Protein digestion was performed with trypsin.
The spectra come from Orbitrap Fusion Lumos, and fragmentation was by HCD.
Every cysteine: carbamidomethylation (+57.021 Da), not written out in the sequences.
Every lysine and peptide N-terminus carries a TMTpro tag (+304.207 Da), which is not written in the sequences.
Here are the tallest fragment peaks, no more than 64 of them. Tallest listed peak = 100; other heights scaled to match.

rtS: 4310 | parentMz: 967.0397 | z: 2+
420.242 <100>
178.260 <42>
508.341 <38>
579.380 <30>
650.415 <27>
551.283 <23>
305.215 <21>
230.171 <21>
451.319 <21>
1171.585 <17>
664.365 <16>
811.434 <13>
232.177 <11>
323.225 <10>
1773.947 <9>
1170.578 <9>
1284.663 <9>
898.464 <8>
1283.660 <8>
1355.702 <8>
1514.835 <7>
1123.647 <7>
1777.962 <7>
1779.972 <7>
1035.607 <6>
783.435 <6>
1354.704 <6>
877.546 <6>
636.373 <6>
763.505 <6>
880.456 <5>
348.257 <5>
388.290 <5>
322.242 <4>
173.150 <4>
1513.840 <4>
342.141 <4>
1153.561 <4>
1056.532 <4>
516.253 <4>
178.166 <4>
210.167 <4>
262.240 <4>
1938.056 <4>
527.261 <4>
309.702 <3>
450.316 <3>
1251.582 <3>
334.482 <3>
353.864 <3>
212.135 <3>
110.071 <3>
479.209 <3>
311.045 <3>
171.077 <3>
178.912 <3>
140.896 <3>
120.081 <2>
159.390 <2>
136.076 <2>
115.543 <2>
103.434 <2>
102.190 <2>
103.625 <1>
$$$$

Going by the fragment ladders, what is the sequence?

The precursor, m/z 967.0397 with charge state 2+, has neutral mass 1932.065 Da.

Beginning at water plus a proton (19.018), read the y ions from the C-terminus:
y1 451.319: +432.301 = K(+304.21)
y2 508.341: +57.022 = G
y3 579.380: +71.039 = A
y4 650.415: +71.035 = A
y5 763.505: +113.090 = L/I
y6 877.546: +114.041 = N
y8 1035.607: +158.061 = possibly A + S, or G + T (order not shown)
y ion 1513.840: +478.233 = residues left unassigned
From the last y ion to the intact peptide (MH+): 419.23 = perhaps D, after taking off the terminal +304.21

Beginning at a proton (1.007), read the b ions from the N-terminus:
b1 420.242: +419.235 = perhaps D, after taking off the terminal +304.21
b2 551.283: +131.041 = M
b3 664.365: +113.082 = L/I
b4 811.434: +147.069 = F
b5 898.464: +87.030 = S
b7 1056.532: +158.068 = possibly A + S, or G + T (order not shown)
b8 1170.578: +114.046 = N
b9 1283.660: +113.082 = L/I
b10 1354.704: +71.044 = A
Remaining mass between the last b ion and MH+ - H2O: 560.36 = possibly K(+304.21) + Q (order not shown)

Together the steps give [gap 419.235]MLFS[gap 158.068]NLAAGK, with each open stretch written as its mass. Each L may be isoleucine.

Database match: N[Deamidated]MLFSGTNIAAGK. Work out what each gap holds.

419.235: [TMTpro]-N[Deamidated], 419.234 by calculation
158.068: GT, 158.069 by calculation
Peptide mass: 1932.064 Da (calculated).

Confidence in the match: 99%
Fragment assignments: y1+ +K = 451.319; y2+ +G = 508.341; y3+ +A = 579.380; y4+ +A = 650.415; y5+ +I = 763.505; y6+ +N = 877.546; y8+ +GT = 1035.607; y12+ = 1513.840; b1+ +N[Deamidated] = 420.242; b2+ +M = 551.283; b3+ +L = 664.365; b4+ +F = 811.434; b5+ +S = 898.464; b7+ +GT = 1056.532; b8+ +N = 1170.578; b9+ +I = 1283.660; b10+ +A = 1354.704; b5-H2O+ = 880.456; b8-NH3+ = 1153.561; a3+ = 636.373; a4+ = 783.435; imm F = 120.081; intact tag = 305.215; b9+ M+1 = 1284.663; b10+ M+1 = 1355.702; y12+ M+1 = 1514.835